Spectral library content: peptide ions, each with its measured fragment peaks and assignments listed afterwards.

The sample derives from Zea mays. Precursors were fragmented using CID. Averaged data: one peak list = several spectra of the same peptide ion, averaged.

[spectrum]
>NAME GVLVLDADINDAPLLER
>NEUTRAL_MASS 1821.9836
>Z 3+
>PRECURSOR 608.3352
#mass	rel_int	label
103.057	12.5
115.087	12.5
120.078	12.5
129.100	25.0	a2
145.068	12.5
151.107	12.5
156.102	12.5
159.089	12.5
161.088	12.5
167.124	12.5
169.129	12.5
169.132	12.5
171.147	12.5
175.109	12.5
175.124	25.0	y1
175.142	12.5
183.115	12.5
183.148	12.5
187.081	12.5
187.087	12.5
187.106	12.5
191.147	12.5
195.033	12.5
196.154	12.5
197.123	12.5
270.174	25.0
270.177	25.0
270.184	50.0	b3
270.195	25.0
302.107	25.0
302.119	25.0
314.197	37.5	y5 2+
314.207	25.0
342.213	25.0
369.245	25.0	b4
369.259	25.0
369.261	25.0
383.280	25.0
417.239	25.0	y3
417.276	25.0
454.339	25.0	a5
482.332	25.0	b5
500.269	25.0
517.180	25.0
530.328	37.5	y4
585.286	25.0
620.392	25.0
627.380	100.0	y5
627.386	75.0
627.397	62.5
627.408	50.0
627.422	37.5
628.369	25.0
698.402	25.0
698.406	25.0
698.428	25.0	y6
698.436	37.5
757.391	37.5
814.453	25.0
910.488	25.0	y8-NH3
927.441	25.0
927.488	37.5	y8
928.477	25.0	y8 isotope
1155.627	25.0	y10
Est. probability: 99%